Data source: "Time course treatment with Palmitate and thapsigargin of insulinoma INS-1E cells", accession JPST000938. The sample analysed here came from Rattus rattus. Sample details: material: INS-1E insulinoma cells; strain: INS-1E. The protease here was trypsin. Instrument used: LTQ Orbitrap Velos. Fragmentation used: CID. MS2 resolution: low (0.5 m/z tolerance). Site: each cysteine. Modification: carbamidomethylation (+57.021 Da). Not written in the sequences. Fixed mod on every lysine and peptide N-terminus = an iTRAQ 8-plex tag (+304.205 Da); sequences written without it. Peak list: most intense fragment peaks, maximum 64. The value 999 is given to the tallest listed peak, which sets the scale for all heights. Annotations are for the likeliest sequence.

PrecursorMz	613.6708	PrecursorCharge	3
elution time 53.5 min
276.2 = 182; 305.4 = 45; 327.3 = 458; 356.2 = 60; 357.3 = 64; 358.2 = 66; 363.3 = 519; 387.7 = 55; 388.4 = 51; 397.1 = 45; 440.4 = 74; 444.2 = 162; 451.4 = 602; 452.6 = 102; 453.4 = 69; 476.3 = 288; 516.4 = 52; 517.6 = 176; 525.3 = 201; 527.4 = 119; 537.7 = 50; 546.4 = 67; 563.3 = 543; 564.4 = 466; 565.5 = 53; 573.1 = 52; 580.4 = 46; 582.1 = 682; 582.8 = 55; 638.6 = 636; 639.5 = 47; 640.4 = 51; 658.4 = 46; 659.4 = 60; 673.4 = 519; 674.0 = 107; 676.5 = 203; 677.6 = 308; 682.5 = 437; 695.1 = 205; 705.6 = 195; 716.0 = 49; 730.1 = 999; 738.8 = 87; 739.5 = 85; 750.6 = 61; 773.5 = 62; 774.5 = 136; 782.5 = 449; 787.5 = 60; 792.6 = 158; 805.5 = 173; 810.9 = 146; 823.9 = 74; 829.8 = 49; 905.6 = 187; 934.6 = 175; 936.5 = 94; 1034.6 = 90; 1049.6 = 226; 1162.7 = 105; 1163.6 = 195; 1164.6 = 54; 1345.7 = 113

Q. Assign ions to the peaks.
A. 276.2 [y2], 363.3 [y3], 476.3 [y4], 563.3 [y5], 676.5 [y6], 805.5 [y7], 934.6 [y8], 705.6 [b4], 792.6 [b5], 905.6 [b6], 1034.6 [b7], 1163.6 [b8], 582.1 [b8^2], 682.5 [b10^2], 738.8 [b11^2], 782.5 [b12^2], 546.4 [y5-NH3], 658.4 [y6-H2O], 659.4 [y6-NH3], 787.5 [y7-H2O], 774.5 [b5-H2O], 1345.7 [b10-H2O], 673.4 [b10-H2O^2], 730.1 [b11-H2O^2], 773.5 [b12-H2O^2], 823.9 [b13-H2O^2], 1164.6 [b8+i]

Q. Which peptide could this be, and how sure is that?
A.
* SAELSLEELSISTR 99%

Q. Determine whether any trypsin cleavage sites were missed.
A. None present.

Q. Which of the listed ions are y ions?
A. y2, y3, y4, y5, y6, y7 and y8.

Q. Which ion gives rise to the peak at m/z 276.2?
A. m/z 276.2 is assigned as y2, that is, the last 2 residues (TR), charge 1+.